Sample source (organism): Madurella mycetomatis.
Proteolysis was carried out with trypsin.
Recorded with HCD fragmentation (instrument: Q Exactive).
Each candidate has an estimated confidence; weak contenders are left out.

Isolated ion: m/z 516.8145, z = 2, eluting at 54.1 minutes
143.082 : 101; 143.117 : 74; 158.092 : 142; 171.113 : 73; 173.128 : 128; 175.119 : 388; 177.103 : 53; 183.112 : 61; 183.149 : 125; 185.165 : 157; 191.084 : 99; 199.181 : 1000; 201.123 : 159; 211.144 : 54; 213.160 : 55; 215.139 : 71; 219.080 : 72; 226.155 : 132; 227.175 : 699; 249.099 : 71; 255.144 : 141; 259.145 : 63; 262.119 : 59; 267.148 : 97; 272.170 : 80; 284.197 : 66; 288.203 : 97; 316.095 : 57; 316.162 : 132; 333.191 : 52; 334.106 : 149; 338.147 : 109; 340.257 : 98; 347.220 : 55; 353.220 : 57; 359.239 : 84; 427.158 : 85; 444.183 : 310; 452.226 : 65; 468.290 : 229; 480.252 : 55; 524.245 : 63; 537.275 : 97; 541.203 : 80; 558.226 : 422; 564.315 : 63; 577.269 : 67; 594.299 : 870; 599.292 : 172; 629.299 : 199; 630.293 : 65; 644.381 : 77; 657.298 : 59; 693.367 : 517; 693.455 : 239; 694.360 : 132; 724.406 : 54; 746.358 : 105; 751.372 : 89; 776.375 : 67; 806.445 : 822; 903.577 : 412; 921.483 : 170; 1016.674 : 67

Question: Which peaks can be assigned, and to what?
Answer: 158.092 [y1-NH3], 175.119 [y1], 185.165 [internal-LV-CO], 199.181 [a2], 213.160 [internal-LV], 227.175 [b2], 259.145 [y2-NH3], 262.119 [internal-GGF], 316.162 [y3-NH3], 333.191 [y3], 340.257 [b3], 480.252 [y4], 537.275 [y5], 577.269 [y6-NH3], 594.299 [y6], 693.367 [y7], 806.445 [y8]

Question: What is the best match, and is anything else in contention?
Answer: LILVGGFGTR (prob. 0.99)

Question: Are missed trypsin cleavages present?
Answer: Zero missed sites.